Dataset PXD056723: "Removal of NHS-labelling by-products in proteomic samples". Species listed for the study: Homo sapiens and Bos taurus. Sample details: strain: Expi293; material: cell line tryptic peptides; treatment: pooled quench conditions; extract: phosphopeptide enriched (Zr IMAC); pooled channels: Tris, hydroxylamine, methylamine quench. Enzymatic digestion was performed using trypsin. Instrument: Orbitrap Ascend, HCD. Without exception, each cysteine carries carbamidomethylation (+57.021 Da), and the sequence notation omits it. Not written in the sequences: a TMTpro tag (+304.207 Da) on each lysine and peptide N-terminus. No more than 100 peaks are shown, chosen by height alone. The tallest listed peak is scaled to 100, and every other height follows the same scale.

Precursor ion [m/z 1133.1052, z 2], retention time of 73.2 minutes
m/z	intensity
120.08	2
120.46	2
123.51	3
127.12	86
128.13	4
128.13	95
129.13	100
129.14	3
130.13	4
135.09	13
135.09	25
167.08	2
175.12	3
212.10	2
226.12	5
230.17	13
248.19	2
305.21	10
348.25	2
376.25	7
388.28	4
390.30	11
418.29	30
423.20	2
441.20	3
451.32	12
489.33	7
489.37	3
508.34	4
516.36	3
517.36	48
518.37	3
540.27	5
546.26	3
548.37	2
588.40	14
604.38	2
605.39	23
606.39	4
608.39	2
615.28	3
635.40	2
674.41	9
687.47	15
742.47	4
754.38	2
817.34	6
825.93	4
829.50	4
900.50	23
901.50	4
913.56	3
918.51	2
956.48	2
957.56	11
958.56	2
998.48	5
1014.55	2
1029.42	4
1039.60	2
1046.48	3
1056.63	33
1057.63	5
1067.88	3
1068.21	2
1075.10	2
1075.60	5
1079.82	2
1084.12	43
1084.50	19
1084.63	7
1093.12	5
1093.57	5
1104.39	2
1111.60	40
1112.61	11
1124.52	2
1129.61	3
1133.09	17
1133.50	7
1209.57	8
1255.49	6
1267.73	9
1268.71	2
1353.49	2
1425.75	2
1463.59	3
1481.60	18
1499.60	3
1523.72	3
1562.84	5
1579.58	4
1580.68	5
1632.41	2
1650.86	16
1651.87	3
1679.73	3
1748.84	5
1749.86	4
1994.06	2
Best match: IVPQSQVPNPES[Phospho]PGK
P(correct): 0.99
Modifications: phosphorylation on S12; Formula: C85[13C]14H164N21[15N]4O32P; Theoretical neutral mass: 2264.2063 Da; Residues the ladder does not order: P3-Q4, P8-N9, P10-S12
Ions assigned:
127.12: reporter ion
128.13: reporter ion
128.13: reporter ion
129.13: reporter ion
129.14: reporter ion
130.13: reporter ion
212.10: PN internal
226.12: PQ internal
305.21: intact tag
390.30: a1
418.29: b1
441.20: PQSQ internal
451.32: y1
489.37: a2
508.34: y2
517.36: b2
518.37: b2+i
540.27: PQSQV internal
605.39: y3
606.39: y3+i
674.41: y4-H3PO4
742.47: b4
754.38: y4-H2O
825.93: y13-H3PO4²⁺
829.50: b5
900.50: y6-H3PO4
901.50: y6-H3PO4+i
957.56: b6
998.48: y6
1014.55: y7-H3PO4
1039.60: b7-NH3
1056.63: b7
1057.63: b7+i
1084.12: precursor-H3PO4²⁺
1111.60: y8-H3PO4
1112.61: y8-H3PO4+i
1209.57: y8
1267.73: b9
1425.75: y11-H3PO4
1523.72: y11
1562.84: b12-H3PO4
1650.86: y13-H3PO4
1651.87: y13-H3PO4+i
1748.84: y13